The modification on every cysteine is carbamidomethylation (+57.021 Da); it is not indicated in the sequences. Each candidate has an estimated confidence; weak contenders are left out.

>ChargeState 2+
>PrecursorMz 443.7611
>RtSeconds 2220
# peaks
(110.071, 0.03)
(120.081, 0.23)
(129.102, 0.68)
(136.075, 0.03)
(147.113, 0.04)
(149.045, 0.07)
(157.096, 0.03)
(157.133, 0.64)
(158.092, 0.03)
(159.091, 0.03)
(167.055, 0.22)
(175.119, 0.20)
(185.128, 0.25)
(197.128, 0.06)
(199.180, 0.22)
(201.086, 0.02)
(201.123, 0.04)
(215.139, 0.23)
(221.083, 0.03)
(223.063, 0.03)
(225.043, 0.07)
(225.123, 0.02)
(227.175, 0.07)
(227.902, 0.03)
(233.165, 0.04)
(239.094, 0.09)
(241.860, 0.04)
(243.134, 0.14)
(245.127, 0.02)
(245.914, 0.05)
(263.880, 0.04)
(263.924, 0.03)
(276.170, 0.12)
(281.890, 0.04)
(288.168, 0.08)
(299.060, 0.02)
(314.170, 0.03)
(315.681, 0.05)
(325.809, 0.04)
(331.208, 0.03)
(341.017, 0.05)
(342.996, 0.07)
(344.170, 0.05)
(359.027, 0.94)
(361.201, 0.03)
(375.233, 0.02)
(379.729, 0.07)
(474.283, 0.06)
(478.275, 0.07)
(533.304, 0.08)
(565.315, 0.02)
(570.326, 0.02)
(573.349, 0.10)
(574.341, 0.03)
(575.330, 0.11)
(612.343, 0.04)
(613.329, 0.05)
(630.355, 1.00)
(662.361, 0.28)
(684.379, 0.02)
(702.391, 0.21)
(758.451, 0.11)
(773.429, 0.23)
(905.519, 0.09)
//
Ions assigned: 175.119 -> y1 +R, 361.201 -> y2 +W, 474.283 -> y3 +L, 573.349 -> y4 +V, 702.391 -> y5 +E, 773.429 -> y6 +A, 185.128 -> b2 +IA, 314.170 -> b3 +E, 158.092 -> y1-NH3, 344.170 -> y2-NH3, 684.379 -> y5-H2O, 157.133 -> a2, 159.091 -> Imm-W
Leading candidate: IAEVLWR
P(correct): 0.99
Next best: nothing close
Mods: none; Intensity explained: 24%; Cleavages seen: 6 of 6

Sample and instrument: Protein digestion was performed with trypsin. Peptides were fragmented with HCD and the spectra were recorded on Q Exactive.